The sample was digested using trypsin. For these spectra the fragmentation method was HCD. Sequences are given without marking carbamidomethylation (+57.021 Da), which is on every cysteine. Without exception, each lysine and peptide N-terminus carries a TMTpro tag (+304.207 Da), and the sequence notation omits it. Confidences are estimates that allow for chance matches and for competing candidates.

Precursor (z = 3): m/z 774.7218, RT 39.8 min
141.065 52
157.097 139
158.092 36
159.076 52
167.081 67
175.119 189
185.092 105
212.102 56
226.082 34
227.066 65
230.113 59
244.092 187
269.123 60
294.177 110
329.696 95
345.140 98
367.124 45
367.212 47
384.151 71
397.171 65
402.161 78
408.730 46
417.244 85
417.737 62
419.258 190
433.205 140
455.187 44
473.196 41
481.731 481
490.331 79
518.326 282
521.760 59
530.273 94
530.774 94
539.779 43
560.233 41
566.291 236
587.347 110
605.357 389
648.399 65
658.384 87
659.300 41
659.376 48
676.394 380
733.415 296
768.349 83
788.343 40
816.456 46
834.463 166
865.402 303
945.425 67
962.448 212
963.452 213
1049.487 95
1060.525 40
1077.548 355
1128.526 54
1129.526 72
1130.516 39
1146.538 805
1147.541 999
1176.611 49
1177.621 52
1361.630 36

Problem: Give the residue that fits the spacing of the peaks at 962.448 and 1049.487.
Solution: The distance between the peaks is 87.039, which fits the residue mass of serine (S), 87.032.

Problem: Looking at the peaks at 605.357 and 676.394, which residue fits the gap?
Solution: Difference 71.037, in line with alanine (A) (residue mass 71.037).

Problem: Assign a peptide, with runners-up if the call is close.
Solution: NVSAGTQDVPSPPSDYVER
Confidence in the match: almost certain

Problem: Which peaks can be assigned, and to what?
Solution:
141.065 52 int(SA-H2O)
157.097 139 int(PS-CO)
158.092 36 y1-NH3
159.076 52 int(SA)
167.081 67 int(PS-H2O)
175.119 189 y1
185.092 105 int(PS)
212.102 56 int(TQ-H2O)
226.082 34 ?
227.066 65 ?
230.113 59 int(TQ)
244.092 187 int(QD)
269.123 60 ?
294.177 110 ?
329.696 95 ?
345.140 98 int(TQD)
367.124 45 ?
367.212 47 ?
384.151 71 ?
397.171 65 int(PPSD)
402.161 78 int(GTQD)
408.730 46 ?
417.244 85 ?
417.737 62 ?
419.258 190 b1
433.205 140 y7^2
455.187 44 ?
473.196 41 ?
481.731 481 y8^2
490.331 79 a2
518.326 282 b2
521.760 59 ?
530.273 94 ?
530.774 94 ?
539.779 43 ?
560.233 41 int(PPSDY)
566.291 236 y4
587.347 110 b3-H2O
605.357 389 b3
648.399 65 a4
658.384 87 b4-H2O
659.300 41 int(PPSDYV)
659.376 48 ?
676.394 380 b4
733.415 296 b5
768.349 83 y6
788.343 40 ?
816.456 46 b6-H2O
834.463 166 b6
865.402 303 y7
945.425 67 y8-NH3
962.448 212 y8
963.452 213 y8 13C
1049.487 95 y9
1060.525 40 b8-NH3
1077.548 355 b8
1128.526 54 y10-H2O
1129.526 72 y10-H2O 13C
1130.516 39 ?
1146.538 805 y10
1147.541 999 y10 13C
1176.611 49 b9
1177.621 52 b9 13C
1361.630 36 ?

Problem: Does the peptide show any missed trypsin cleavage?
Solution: Count: 0.

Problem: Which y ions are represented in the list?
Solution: y1, y4, y6, y7, y8, y9 and y10.

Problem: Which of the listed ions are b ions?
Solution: b1, b2, b3, b4, b5, b6, b8 and b9.